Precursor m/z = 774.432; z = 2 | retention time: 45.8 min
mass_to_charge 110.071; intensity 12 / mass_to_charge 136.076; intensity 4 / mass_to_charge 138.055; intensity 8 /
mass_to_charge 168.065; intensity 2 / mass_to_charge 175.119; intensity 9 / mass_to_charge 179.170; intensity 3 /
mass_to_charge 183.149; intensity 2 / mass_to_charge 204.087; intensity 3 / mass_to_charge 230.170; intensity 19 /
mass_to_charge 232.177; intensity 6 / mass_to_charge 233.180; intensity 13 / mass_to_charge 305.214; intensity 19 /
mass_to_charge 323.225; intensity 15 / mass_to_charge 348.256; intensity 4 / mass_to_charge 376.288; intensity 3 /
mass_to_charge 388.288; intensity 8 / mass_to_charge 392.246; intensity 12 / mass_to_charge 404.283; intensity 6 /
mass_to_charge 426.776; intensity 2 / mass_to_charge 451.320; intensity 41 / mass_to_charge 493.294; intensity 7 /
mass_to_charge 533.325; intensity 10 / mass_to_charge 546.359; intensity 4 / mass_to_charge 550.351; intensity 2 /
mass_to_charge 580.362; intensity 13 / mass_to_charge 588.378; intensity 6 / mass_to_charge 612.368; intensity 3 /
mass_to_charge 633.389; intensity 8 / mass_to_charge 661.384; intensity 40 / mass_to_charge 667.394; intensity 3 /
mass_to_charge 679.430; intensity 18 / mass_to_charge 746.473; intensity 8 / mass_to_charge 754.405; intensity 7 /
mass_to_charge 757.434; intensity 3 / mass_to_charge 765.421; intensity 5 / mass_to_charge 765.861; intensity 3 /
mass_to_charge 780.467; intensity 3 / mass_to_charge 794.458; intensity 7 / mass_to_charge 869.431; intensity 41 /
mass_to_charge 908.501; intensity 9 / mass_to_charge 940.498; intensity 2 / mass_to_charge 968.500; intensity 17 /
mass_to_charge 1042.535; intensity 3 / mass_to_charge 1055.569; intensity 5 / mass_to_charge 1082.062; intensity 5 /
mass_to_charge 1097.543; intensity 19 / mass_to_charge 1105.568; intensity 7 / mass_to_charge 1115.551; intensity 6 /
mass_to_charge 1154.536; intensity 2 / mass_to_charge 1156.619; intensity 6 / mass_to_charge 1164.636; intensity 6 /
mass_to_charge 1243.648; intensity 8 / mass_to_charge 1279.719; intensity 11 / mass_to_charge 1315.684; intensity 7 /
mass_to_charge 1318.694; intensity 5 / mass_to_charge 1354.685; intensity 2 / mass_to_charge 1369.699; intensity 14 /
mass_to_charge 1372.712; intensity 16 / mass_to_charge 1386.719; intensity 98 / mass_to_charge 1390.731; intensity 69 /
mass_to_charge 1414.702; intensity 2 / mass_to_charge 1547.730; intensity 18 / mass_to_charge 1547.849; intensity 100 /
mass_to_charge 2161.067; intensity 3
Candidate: (+304.21)-STFNDVEK(+304.21), 99%
Chemical formula: C56[13C]14H112N12[15N]4O22 | Theoretical neutral mass: 1546.8488 Da | Species: Rattus norvegicus | Order taken from the database: none
Ions assigned: 451.320 [y1], 580.362 [y2], 679.430 [y3], 794.458 [y4], 908.501 [y5], 1055.569 [y6], 1156.619 [y7], 392.246 [b1], 493.294 [b2], 754.405 [b4], 869.431 [b5], 968.500 [b6], 1097.543 [b7], 612.368 [a3], 765.421 [prec-H2O++], 1547.849 [prec], 305.214 [tag ion]

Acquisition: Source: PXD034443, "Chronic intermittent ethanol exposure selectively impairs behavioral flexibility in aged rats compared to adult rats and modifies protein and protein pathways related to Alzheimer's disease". Sample origin: Rattus norvegicus. Proteolysis was carried out with trypsin. Tandem mass spectra were obtained on Q Exactive HF.